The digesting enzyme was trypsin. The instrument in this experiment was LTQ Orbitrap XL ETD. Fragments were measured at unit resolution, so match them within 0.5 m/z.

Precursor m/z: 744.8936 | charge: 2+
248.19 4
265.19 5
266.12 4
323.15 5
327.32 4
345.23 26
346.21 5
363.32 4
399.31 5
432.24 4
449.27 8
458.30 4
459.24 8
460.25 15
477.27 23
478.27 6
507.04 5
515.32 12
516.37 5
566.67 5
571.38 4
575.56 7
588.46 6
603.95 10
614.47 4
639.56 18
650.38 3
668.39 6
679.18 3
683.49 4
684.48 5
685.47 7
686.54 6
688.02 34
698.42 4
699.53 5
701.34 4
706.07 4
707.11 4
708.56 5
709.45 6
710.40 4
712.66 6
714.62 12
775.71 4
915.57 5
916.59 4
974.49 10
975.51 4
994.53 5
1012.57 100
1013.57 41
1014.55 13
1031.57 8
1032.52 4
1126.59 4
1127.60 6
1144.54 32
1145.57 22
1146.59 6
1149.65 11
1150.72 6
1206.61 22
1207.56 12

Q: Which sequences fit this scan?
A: NPAGHPTEAVGLPTK, probability 99%

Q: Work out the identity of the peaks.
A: 248.19 y2, 345.23 y3, 458.30 y4, 515.32 y5, 614.47 y6, 685.47 y7, 915.57 y9, 1012.57 y10, 1149.65 y11, 1206.61 y12, 603.95 y12(2+), 639.56 y13(2+), 688.02 y14(2+), 477.27 b5, 974.49 b10, 1031.57 b11, 1144.54 b12, 327.32 y3-H2O, 668.39 y7-NH3, 994.53 y10-H2O, 265.19 b3-H2O, 323.15 b4-NH3, 459.24 b5-H2O, 460.25 b5-NH3, 1126.59 b12-H2O, 1127.60 b12-NH3, 449.27 a5, 478.27 b5 M+1, 516.37 y5 M+1, 975.51 b10 M+1, 1013.57 y10 M+1, 1032.52 b11 M+1, 1145.57 b12 M+1, 1150.72 y11 M+1, 1207.56 y12 M+1